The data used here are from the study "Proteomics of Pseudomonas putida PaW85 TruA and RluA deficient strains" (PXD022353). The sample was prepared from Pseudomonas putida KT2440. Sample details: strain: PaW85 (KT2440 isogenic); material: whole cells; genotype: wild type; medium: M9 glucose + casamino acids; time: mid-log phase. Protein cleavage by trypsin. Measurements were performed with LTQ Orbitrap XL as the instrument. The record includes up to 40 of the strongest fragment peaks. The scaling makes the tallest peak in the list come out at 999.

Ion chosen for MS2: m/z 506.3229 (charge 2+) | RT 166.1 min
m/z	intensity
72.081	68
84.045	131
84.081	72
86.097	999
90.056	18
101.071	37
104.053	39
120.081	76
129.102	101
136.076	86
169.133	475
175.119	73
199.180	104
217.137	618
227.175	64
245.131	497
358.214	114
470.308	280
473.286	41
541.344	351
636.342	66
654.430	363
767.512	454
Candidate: LMLLAPVVR [confident, 99%]
Mods: none
Formula: C47H86N12O10S
Theoretical neutral mass: 1010.6311 Da
Error: +0.2 ppm
Intensity explained: 78%
Cleavages seen: 5 of 8
Species: Pseudomonas putida
Order not shown by the fragments: L1-M2, P6-V8
Fragment annotation: 86.097 L/I immonium; 217.137 a2; 245.131 b2; 767.512 y7; 654.430 y6; 541.344 y5; 470.308 y4; 358.214 b3; 199.180 internal-LL-CO; 175.119 y1; 72.081 V immonium; 227.175 internal-LL; 104.053 M immonium